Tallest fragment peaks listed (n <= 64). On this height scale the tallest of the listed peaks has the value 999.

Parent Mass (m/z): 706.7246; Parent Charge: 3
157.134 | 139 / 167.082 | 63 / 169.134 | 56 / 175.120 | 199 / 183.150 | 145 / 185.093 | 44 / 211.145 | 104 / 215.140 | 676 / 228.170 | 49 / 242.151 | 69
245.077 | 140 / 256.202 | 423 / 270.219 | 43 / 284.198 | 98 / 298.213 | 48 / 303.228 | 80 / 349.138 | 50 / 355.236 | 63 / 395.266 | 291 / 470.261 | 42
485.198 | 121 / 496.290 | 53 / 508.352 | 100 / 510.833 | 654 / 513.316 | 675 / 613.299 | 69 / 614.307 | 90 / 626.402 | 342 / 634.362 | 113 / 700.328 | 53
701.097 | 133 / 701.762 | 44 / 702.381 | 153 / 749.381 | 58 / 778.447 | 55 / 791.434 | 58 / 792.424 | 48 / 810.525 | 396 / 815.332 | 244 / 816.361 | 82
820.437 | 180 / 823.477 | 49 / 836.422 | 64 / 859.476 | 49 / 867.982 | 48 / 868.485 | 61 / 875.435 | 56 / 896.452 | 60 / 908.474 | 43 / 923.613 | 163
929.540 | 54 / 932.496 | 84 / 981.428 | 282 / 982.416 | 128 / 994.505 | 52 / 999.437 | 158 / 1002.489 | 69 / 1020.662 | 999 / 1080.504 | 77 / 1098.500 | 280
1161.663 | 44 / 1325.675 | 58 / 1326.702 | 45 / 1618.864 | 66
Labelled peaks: y1 = 175.120, y4 = 513.316, y5 = 626.402, y6 = 810.525, y7 = 923.613, y8 = 1020.662, y8++ = 510.833, b6 = 613.299, b7 = 700.328, b10 = 999.437, b11 = 1098.500, y4-NH3 = 496.290, b10-H2O = 981.428, b10-NH3 = 982.416, b11-H2O = 1080.504, internal PS-H2O = 167.082, internal PL-CO = 183.150, internal PS = 185.093, internal PL = 211.145, internal LQ = 242.151, internal LK(prop)-CO = 270.219, internal LK(prop) = 298.213, internal PLK(prop) = 395.266, internal PNASD = 485.198, internal PLK(prop)I = 508.352
Shortlist:
- SDKPNASDPSVPLK(prop)IPLQR (highly likely)
Theoretical neutral mass: 2117.1481 Da
Explained intensity: 58%
Protein: Mitochondrial genome maintenance exonuclease 1 (MGME1, Q9BQP7)
Location: 109-127
Organism: Homo sapiens
Residues the ladder does not order: S1-A6, D8-S10, P16-Q18

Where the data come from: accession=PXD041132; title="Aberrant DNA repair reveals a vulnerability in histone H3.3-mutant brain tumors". Organism: Homo sapiens. Sample conditions: strain: U2OS; material: cells (histone gel bands from total extract). Peptides were generated by digestion with trypsin. Setup: Q Exactive HF, HCD.